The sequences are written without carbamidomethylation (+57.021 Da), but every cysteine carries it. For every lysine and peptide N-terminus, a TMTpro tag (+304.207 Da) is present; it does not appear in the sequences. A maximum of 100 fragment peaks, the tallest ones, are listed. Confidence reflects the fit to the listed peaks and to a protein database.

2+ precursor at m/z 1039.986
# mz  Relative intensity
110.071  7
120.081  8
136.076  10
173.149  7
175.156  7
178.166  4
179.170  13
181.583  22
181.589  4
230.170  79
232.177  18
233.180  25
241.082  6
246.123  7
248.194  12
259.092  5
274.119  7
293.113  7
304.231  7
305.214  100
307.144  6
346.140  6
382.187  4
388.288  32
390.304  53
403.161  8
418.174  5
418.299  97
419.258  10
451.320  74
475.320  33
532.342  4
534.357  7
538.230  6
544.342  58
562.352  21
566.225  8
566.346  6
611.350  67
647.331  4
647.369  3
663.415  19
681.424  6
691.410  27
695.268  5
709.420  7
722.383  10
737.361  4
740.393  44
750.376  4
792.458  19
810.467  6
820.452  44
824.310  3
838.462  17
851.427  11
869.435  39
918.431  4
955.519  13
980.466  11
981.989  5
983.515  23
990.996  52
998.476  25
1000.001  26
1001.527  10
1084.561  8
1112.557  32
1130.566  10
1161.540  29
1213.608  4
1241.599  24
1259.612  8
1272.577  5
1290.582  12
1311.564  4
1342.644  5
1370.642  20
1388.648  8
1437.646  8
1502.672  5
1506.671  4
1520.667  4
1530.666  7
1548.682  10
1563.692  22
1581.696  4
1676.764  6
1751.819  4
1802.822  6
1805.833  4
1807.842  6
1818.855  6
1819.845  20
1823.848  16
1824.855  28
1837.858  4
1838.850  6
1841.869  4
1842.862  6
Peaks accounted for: 451.320 [y1]; 611.350 [y2]; 740.393 [y3]; 869.435 [y4]; 998.476 [y5]; 1161.540 [y6]; 1290.582 [y7]; 1437.646 [y8]; 418.299 [b1]; 475.320 [b2]; 918.431 [b5]; 722.383 [y3-18]; 851.427 [y4-18]; 980.466 [y5-18]; 1272.577 [y7-18]; 1506.671 [y9-98]; 1563.692 [y10-98]; 544.342 [b3-98]; 691.410 [b4-98]; 820.452 [b5-98]; 983.515 [b6-98]; 1112.557 [b7-98]; 1241.599 [b8-98]; 1370.642 [b9-98]; 1530.666 [b10-98]; 390.304 [a1]; 990.996 [p-98(2+)]; 241.082 [internal EE-18]; 259.092 [internal EE]; 293.113 [internal EY]; 120.081 [Imm-F]; 136.076 [Imm-Y]; 305.214 [cleaved tag]
Candidate sequences:
  LGS[Phospho]FEYEEECK - 99%
Share of listed intensity explained: 59% | Bonds covered: 10 of 10 | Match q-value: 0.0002 | Taxon: Plasmodium falciparum | Residues whose order the peaks leave open: none

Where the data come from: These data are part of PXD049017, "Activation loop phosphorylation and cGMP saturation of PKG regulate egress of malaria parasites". Sampled organism(s): Plasmodium falciparum 3D7. Sample conditions: strain: 3D7; material: schizonts; treatment: compound 2 for 2 h then washout for 15 min; extract: phosphopeptides (SMOAC TiO2 and Fe-NTA), high pH reversed-phase fraction; tmt mix: PKG-GFP control, pkg T695A and pkg T695E lines (rapamycin treated), 3 biological x 2 technical replicates; fraction: 4. Digestion was done with trypsin. MS/MS on Orbitrap Eclipse, fragmentation by HCD.